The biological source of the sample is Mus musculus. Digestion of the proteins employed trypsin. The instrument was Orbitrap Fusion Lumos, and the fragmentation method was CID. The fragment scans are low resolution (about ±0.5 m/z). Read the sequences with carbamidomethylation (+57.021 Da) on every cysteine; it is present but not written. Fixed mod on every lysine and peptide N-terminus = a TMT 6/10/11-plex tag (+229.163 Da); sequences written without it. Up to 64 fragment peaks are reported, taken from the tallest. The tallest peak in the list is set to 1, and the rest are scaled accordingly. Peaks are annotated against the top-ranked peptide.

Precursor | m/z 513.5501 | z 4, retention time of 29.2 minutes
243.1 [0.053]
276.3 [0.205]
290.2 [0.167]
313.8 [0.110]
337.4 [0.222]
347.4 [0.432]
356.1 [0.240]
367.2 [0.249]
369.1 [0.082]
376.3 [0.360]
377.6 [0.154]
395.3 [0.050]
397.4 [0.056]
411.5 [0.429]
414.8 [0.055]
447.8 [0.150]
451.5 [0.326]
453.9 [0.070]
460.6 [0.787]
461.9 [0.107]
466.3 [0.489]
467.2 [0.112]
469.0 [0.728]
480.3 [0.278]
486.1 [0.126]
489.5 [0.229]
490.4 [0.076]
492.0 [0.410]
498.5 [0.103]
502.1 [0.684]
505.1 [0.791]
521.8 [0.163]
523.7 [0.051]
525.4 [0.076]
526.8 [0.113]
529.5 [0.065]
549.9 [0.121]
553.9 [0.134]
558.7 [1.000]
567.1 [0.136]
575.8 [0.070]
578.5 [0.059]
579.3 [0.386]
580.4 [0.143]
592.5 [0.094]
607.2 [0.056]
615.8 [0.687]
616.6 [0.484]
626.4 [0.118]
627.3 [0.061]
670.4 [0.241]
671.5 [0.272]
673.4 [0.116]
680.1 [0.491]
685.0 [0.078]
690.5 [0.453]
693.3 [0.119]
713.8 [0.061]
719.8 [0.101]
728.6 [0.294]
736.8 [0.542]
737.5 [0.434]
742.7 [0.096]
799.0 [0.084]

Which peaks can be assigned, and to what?
m/z 290.2: b3++
m/z 313.8: y3++
m/z 347.4: b4++
m/z 367.2: b1+
m/z 376.3: y1+
m/z 411.5: b5++
m/z 451.5: y5++
m/z 466.3: b2+
m/z 467.2: b2+ isotope
m/z 469.0: b6++
m/z 489.5: y2+
m/z 490.4: y2+ isotope
m/z 502.1: y6++
m/z 525.4: b7++
m/z 558.7: y7++
m/z 575.8: b8++
m/z 579.3: b3+
m/z 580.4: b3+ isotope
m/z 615.8: y8++
m/z 626.4: y3+
m/z 627.3: y3+ isotope
m/z 680.1: y9++
m/z 736.8: y10++

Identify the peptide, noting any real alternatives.
* HVLNQDLTFQHIK (confidence 0.99)

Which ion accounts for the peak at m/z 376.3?
It is y1+ at m/z 376.3: the last residue (K), charge 1+.